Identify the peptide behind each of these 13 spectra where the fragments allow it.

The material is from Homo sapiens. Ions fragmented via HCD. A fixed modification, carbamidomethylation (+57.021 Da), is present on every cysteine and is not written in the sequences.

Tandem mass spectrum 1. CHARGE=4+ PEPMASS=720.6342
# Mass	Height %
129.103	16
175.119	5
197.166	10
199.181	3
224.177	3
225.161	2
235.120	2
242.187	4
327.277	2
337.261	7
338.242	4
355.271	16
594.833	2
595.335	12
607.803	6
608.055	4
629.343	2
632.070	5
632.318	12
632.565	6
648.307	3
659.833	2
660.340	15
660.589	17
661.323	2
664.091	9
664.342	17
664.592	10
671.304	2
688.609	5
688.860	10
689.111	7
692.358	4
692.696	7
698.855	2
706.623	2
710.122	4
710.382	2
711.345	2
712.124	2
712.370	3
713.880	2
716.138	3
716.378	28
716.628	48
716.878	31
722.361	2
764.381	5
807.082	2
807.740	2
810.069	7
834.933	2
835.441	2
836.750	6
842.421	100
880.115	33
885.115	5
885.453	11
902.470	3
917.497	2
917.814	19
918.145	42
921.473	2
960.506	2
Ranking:
  KLLPHSEYSRPNRVPFNSQGSNPVR | fairly confident, 90%
Intensity explained: 75% | Measured neutral mass: 2878.508 Da
Annotated peaks: 175.119 [y1+], 224.177 [b2-H2O+], 225.161 [b2-NH3+], 235.120 [int(PH)], 242.187 [b2+], 327.277 [a3+], 337.261 [b3-H2O+], 338.242 [b3-NH3+], 355.271 [b3+], 629.343 [y6+], 632.070 [y22++++], 632.318 [y22++++ isotope], 632.565 [y22++++ 2nd isotope], 660.340 [y23++++], 660.589 [y23++++ isotope], 688.609 [y24++++], 688.860 [y24++++ isotope], 689.111 [y24++++ 2nd isotope], 692.358 [y18+++], 692.696 [y18+++ isotope], 716.378 [precursor-NH3++++], 716.628 [precursor-NH3++++ isotope], 716.878 [precursor-NH3++++ 2nd isotope], 764.381 [y20+++], 810.069 [y21+++], 834.933 [y15++], 835.441 [y15++ isotope], 842.421 [y22+++], 880.115 [y23+++], 902.470 [b24+++], 917.814 [y24+++], 918.145 [y24+++ isotope], 960.506 [precursor+++]

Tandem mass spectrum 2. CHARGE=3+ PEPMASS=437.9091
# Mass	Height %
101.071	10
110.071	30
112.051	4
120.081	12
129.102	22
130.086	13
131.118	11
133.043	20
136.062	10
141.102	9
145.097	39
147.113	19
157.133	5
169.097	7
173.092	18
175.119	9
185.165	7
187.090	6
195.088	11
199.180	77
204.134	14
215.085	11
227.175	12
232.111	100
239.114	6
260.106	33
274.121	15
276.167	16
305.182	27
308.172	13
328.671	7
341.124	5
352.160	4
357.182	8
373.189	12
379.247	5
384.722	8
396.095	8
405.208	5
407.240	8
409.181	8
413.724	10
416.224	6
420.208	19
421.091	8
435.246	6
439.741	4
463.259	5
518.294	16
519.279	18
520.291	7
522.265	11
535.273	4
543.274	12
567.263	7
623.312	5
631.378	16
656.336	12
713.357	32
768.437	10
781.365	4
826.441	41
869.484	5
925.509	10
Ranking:
  IICVLGHVDTGK | confident, 99%
Intensity explained: 49% | Measured neutral mass: 1310.705 Da
Annotated peaks: 110.071 [imm. H], 129.102 [y1-H2O+], 130.086 [y1-NH3+], 133.043 [imm. C(cam)], 147.113 [y1+], 199.180 [a2+], 204.134 [y2+], 227.175 [b2+], 305.182 [y3+], 308.172 [int(LGH)], 328.671 [y6++], 352.160 [int(HVD)], 357.182 [y7++], 373.189 [int(ICV)], 405.208 [y8-NH3++], 407.240 [int(VLGH)], 409.181 [int(GHVD)], 413.724 [y8++], 420.208 [y4+], 463.259 [y9++], 519.279 [y5+], 543.274 [y10++], 656.336 [y6+], 713.357 [y7+], 826.441 [y8+], 925.509 [y9+]

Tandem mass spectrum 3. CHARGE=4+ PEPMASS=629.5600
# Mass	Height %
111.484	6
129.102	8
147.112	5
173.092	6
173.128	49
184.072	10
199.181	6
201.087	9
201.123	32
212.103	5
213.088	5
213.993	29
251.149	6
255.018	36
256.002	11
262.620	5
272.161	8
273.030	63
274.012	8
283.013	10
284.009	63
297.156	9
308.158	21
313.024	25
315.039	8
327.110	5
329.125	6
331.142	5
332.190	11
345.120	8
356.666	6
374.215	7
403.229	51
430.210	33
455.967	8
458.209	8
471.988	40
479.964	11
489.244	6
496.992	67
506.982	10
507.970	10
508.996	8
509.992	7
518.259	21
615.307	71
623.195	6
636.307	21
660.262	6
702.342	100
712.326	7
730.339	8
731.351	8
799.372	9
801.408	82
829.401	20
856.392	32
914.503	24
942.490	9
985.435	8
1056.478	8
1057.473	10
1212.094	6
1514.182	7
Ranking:
  [+42.0106]-IRENISEWRNCTIVSPDAGGAK | fairly confident, 90%
Intensity explained: 37% | Measured neutral mass: 2514.211 Da
Annotated peaks: 129.102 [y1-H2O+], 147.112 [y1+], 201.123 [y2-NH3+], 308.158 [y7++], 332.190 [y4+], 403.229 [y5+], 518.259 [y6+], 615.307 [y7+], 636.307 [y13-H2O++], 702.342 [y8+], 801.408 [y9+], 914.503 [y10+]

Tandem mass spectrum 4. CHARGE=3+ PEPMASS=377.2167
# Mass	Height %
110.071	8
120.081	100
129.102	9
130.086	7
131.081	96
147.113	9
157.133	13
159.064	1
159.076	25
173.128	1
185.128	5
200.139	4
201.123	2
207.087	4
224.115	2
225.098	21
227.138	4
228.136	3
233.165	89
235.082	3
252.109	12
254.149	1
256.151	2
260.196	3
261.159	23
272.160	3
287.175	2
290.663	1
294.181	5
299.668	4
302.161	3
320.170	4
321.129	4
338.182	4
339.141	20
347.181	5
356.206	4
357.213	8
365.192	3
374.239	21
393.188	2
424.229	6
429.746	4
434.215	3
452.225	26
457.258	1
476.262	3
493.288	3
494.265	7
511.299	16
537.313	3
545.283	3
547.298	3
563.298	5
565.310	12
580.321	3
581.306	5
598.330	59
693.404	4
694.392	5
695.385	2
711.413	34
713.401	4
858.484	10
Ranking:
  SALFLSHNLK | confident, 99%
Intensity explained: 90% | Measured neutral mass: 1128.628 Da
Annotated peaks: 110.071 [imm. H], 120.081 [imm. F], 129.102 [y1-H2O+], 130.086 [y1-NH3+], 131.081 [a2+], 147.113 [y1+], 157.133 [int(AL-CO)], 159.076 [b2+], 173.128 [int(LS-CO)], 185.128 [int(AL)], 200.139 [int(NL-CO)], 201.123 [int(LS)], 207.087 [int(SH-H2O)], 224.115 [int(HN-CO)], 225.098 [int(SH)], 228.136 [int(NL)], 233.165 [int(LF-CO)], 252.109 [int(HN)], 254.149 [b3-H2O+], 256.151 [y4++], 260.196 [y2+], 261.159 [int(LF)], 272.160 [b3+], 290.663 [y5-H2O++], 299.668 [y5++], 320.170 [int(LSH-H2O)], 321.129 [int(SHN-H2O)], 338.182 [int(LSH)], 339.141 [int(SHN)], 356.206 [y6++], 357.213 [y3-NH3+], 365.192 [int(HNL)], 374.239 [y3+], 429.746 [y7++], 452.225 [int(LSHN)], 493.288 [y4-H2O+], 511.299 [y4+], 580.321 [y5-H2O+], 581.306 [y5-NH3+], 598.330 [y5+], 693.404 [y6-H2O+], 694.392 [y6-NH3+], 711.413 [y6+], 858.484 [y7+]

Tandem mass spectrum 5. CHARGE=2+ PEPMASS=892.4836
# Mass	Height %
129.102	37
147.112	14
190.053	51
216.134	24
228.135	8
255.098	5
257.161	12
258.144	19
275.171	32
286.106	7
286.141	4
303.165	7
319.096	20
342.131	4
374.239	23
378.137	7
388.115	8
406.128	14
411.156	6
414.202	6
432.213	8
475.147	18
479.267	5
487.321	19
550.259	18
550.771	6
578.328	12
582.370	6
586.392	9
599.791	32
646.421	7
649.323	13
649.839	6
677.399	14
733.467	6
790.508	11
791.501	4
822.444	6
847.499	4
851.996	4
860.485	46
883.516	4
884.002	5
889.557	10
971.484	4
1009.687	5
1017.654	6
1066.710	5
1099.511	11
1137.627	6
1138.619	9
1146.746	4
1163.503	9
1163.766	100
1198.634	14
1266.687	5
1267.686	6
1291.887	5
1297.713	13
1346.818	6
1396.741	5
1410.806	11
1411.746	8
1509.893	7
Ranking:
  [+42.0106]-M[+15.9949]ESSKPGPVQVVLVQK | confident, 99%
Intensity explained: 52% | Measured neutral mass: 1782.953 Da
Annotated peaks: 129.102 [y1-H2O+], 147.112 [y1+], 190.053 [b1+], 255.098 [b2-CH4SO+], 257.161 [y2-H2O+], 258.144 [y2-NH3+], 275.171 [y2+], 303.165 [int(SSK)], 319.096 [b2+], 342.131 [b3-CH4SO+], 374.239 [y3+], 378.137 [a3+], 388.115 [b3-H2O+], 406.128 [b3+], 475.147 [b4-H2O+], 487.321 [y4+], 550.259 [b10++], 578.328 [int(PGPVQV)], 586.392 [y5+], 599.791 [b11++], 649.323 [b12++], 860.485 [precursor-CH4SO++], 1099.511 [b10+]

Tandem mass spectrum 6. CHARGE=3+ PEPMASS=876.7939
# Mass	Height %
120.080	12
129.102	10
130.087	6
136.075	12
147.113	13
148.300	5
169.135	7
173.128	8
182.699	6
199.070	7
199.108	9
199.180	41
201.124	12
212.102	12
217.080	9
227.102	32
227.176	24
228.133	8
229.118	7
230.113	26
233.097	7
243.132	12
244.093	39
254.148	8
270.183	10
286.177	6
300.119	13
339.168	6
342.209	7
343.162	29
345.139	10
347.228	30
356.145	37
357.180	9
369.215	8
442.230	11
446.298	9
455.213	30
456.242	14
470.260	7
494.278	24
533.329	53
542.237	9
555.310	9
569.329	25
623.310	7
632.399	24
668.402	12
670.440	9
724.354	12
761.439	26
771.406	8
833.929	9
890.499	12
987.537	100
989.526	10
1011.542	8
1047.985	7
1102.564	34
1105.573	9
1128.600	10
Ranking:
  LIDQVVQTALSETQDPEEVSVTVK | confident, 99%
Intensity explained: 77% | Measured neutral mass: 2627.360 Da
Annotated peaks: 129.102 [y1-H2O+], 130.087 [y1-NH3+], 147.113 [y1+], 173.128 [int(LS-CO)], 199.070 [int(SE-H2O)], 199.108 [int(PE-CO)], 199.180 [a2+], 201.124 [int(LS)], 212.102 [int(QT-H2O)], 217.080 [int(SE)], 227.102 [int(PE)], 227.176 [b2+], 228.133 [int(QV)], 229.118 [int(ID)], 230.113 [int(QT)], 244.093 [int(DQ)], 286.177 [int(TAL)], 343.162 [int(DQV)], 345.139 [int(TQD)], 347.228 [y3+], 356.145 [int(PEE)], 357.180 [int(IDQ)], 442.230 [int(DQVV)], 446.298 [y4+], 455.213 [int(PEEV)], 456.242 [int(IDQV)], 470.260 [b4+], 494.278 [y9++], 533.329 [y5+], 569.329 [b5+], 632.399 [y6+], 668.402 [b6+], 761.439 [y7+], 987.537 [y9+], 1102.564 [y10+]

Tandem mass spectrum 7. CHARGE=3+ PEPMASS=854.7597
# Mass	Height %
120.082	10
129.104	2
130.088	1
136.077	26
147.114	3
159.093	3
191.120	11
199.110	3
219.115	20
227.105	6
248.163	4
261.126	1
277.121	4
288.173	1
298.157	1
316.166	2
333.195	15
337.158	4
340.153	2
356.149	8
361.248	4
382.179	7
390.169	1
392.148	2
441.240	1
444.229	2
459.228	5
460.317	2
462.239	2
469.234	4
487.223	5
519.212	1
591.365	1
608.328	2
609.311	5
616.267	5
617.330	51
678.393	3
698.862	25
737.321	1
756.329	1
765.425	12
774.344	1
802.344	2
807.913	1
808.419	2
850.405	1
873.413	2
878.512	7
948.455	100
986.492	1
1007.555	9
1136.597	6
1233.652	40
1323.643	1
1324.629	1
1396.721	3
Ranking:
  [+42.0106]-VSYKGENKAFYPEEISSMVLTK | fairly confident, 90%
Intensity explained: 62% | Measured neutral mass: 2561.257 Da
Annotated peaks: 120.082 [imm. F], 129.104 [y1-H2O+], 130.088 [y1-NH3+], 136.077 [imm. Y], 147.114 [y1+], 191.120 [int(AF-CO)], 199.110 [int(PE-CO)], 219.115 [int(AF)], 227.105 [int(PE)], 248.163 [y2+], 261.126 [int(YP)], 356.149 [int(PEE)], 361.248 [y3+], 382.179 [int(AFY)], 390.169 [int(YPE)], 460.317 [y4+], 469.234 [int(PEEI)], 519.212 [int(YPEE)], 591.365 [y5+], 608.328 [y11-H2O++], 617.330 [y11++], 678.393 [y6+], 698.862 [y12++], 765.425 [y7+], 807.913 [y14++], 808.419 [y14++ isotope], 878.512 [y8+], 1007.555 [y9+], 1136.597 [y10+], 1233.652 [y11+], 1396.721 [y12+]

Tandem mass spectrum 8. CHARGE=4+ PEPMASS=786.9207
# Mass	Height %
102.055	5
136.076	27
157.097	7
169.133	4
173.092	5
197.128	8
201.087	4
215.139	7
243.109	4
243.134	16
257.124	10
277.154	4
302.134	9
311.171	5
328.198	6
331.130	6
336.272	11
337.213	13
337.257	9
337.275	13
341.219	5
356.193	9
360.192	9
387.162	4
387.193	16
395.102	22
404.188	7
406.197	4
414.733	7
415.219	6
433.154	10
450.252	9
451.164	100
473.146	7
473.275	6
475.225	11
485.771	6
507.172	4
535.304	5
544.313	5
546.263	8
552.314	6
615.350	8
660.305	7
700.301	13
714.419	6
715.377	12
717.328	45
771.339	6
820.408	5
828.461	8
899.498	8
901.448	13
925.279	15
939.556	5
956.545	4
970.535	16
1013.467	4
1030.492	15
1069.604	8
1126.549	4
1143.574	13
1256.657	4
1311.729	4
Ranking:
  VGAGAPVYLAAVLEYLTAEILELAGNAARDN | confident, 99%
Intensity explained: 50% | Measured neutral mass: 3143.654 Da
Annotated peaks: 102.055 [imm. E], 136.076 [imm. Y], 157.097 [b2+], 243.109 [int(AGN)], 257.124 [int(NAA)], 302.134 [int(TAE)], 328.198 [a5+], 356.193 [b5+], 360.192 [int(PVY)], 387.162 [y3-NH3+], 404.188 [y3+], 406.197 [int(LEY)], 415.219 [int(LTAE)], 473.275 [int(PVYL)], 475.225 [y4+], 544.313 [int(PVYLA)], 546.263 [y5+], 552.314 [b7+], 615.350 [int(PVYLAA)], 660.305 [y6+], 700.301 [y7-NH3+], 715.377 [b8+], 717.328 [y7+], 771.339 [y8-NH3+], 828.461 [b9+], 899.498 [b10+], 901.448 [y9+], 970.535 [b11+], 1013.467 [y10-NH3+], 1030.492 [y10+], 1069.604 [b12+], 1126.549 [y11-NH3+], 1143.574 [y11+], 1256.657 [y12+], 1311.729 [b14+]

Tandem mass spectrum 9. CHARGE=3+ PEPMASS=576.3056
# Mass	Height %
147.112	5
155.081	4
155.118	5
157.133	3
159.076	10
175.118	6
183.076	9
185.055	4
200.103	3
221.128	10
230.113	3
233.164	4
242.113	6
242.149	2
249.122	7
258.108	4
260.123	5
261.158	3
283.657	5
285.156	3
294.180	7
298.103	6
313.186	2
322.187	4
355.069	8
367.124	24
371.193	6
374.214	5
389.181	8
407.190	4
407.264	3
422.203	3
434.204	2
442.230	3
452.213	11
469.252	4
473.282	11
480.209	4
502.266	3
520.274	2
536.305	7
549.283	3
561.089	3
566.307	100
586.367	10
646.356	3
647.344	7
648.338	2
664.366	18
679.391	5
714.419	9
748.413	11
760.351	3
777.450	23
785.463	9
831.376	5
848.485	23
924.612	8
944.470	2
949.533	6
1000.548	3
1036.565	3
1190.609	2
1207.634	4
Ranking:
  ASTFIGNSTAIQELFK | confident, 99%
Intensity explained: 33% | Measured neutral mass: 1725.895 Da
Annotated peaks: 147.112 [y1+], 159.076 [b2+], 242.113 [b3-H2O+], 260.123 [b3+], 285.156 [int(IGN)], 294.180 [y2+], 313.186 [int(AIQ)], 371.193 [int(IQE)], 389.181 [b4-H2O+], 407.190 [b4+], 407.264 [y3+], 442.230 [int(AIQE)], 502.266 [b5-H2O+], 520.274 [b5+], 536.305 [y4+], 646.356 [y5-H2O+], 647.344 [y5-NH3+], 664.366 [y5+], 777.450 [y6+], 848.485 [y7+], 949.533 [y8+], 1036.565 [y9+], 1190.609 [y11-NH3+], 1207.634 [y11+]
Looks chimeric with: SSSQELGAALAQLVAQR, 3+, precursor 576.98. Ions: 175.118 [y1+], 374.214 [y3+], 473.282 [y4+], 586.367 [y5+], 714.419 [y6+], 785.463 [y7+], 831.376 [b9+], 944.470 [b10+]

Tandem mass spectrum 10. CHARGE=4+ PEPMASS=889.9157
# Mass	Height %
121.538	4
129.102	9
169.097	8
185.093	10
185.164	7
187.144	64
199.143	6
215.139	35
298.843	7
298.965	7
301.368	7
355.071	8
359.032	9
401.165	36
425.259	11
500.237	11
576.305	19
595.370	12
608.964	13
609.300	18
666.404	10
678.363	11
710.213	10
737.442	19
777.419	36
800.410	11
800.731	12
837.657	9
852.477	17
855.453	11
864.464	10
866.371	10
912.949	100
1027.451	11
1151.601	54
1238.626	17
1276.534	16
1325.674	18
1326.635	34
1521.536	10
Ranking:
  TLETQGEDEEDKENIPSTDVSSPAMDAAGIHLR picked at isotope +1 | fairly confident, 85%
Intensity explained: 66% | Measured neutral mass: 3555.634 Da (M+1 peak)
Annotated peaks: 169.097 [int(PA)], 185.093 [int(PS)], 187.144 [a2+], 215.139 [b2+], 401.165 [int(PSTD)], 425.259 [y3+], 500.237 [int(PSTDV)], 576.305 [y11++], 595.370 [y5+], 608.964 [y18+++], 609.300 [y18+++ isotope], 666.404 [y6+], 737.442 [y7+], 852.477 [y8+], 866.371 [b15++], 912.949 [y18++], 1151.601 [y11+], 1238.626 [y12+], 1325.674 [y13+]

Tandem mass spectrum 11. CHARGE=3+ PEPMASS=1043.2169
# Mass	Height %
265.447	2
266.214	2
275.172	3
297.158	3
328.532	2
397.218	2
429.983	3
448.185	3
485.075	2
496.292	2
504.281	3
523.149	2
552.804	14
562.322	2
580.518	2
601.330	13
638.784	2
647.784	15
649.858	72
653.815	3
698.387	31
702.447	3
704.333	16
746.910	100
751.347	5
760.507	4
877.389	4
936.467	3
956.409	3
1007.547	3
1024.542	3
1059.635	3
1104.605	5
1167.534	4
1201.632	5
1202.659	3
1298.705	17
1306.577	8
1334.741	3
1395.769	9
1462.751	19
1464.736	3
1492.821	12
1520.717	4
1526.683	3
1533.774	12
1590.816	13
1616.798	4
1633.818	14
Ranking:
  PPPPPAATAAAQSAAPPAAPPPPPATTTAATATAK | tentative, 60%
Measured neutral mass: 3126.629 Da
Annotated peaks: 504.281 [y11++], 552.804 [y12++], 562.322 [y6+], 601.330 [y13++], 649.858 [y14++], 698.387 [y15++], 746.910 [y16++], 1007.547 [y11+], 1104.605 [y12+], 1201.632 [y13+], 1298.705 [y14+], 1395.769 [y15+], 1492.821 [y16+]

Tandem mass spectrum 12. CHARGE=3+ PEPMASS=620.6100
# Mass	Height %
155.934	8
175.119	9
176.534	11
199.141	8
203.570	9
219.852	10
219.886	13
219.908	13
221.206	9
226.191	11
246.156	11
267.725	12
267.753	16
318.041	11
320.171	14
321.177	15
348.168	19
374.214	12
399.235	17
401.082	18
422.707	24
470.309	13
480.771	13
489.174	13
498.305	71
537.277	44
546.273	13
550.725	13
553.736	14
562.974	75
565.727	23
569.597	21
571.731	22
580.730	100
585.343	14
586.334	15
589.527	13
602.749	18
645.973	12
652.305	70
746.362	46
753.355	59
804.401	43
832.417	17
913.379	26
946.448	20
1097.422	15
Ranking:
  RELVSCSNCTDYQAR picked at isotope +1 | fairly confident, 90%
Intensity explained: 37% | Measured neutral mass: 1858.808 Da (M+1 peak)
Annotated peaks: 175.119 [y1+], 246.156 [y2+], 374.214 [y3+], 399.235 [b3+], 470.309 [a4+], 498.305 [b4+], 537.277 [y4+], 553.736 [b9++], 585.343 [b5+], 652.305 [y5+], 753.355 [y6+], 913.379 [y7+], 946.448 [b8+], 1097.422 [y9-NH3+]

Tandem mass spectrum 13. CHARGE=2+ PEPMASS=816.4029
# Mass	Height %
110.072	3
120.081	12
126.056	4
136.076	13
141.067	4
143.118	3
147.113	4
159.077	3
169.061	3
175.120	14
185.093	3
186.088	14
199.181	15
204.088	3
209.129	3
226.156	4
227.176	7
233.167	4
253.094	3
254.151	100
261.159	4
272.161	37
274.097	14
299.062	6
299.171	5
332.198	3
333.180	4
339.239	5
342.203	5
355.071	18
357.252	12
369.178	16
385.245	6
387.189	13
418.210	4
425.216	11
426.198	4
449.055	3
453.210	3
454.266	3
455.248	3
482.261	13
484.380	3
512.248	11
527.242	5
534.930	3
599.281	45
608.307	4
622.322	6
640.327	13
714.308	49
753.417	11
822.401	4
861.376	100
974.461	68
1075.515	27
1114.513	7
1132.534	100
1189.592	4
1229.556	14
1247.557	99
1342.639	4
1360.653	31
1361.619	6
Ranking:
  GTLLDGTLFDSSYSR | confident, 99%
Intensity explained: 83% | Measured neutral mass: 1630.791 Da
Annotated peaks: 120.081 [imm. F], 136.076 [imm. Y], 141.067 [b2-H2O+], 159.077 [b2+], 175.120 [y1+], 199.181 [int(LL-CO)], 227.176 [int(LL)], 233.167 [int(LF-CO)], 254.151 [b3-H2O+], 261.159 [int(LF)], 272.161 [b3+], 342.203 [int(LLD)], 357.252 [a4+], 385.245 [b4+], 387.189 [int(LDGT)], 425.216 [y3+], 482.261 [b5-H2O+], 512.248 [y4+], 599.281 [y5+], 640.327 [b7-H2O+], 714.308 [y6+], 753.417 [b8-H2O+], 861.376 [y7+], 974.461 [y8+], 1075.515 [y9+], 1114.513 [y10-H2O+], 1132.534 [y10+], 1229.556 [y11-H2O+], 1247.557 [y11+], 1342.639 [y12-H2O+], 1360.653 [y12+]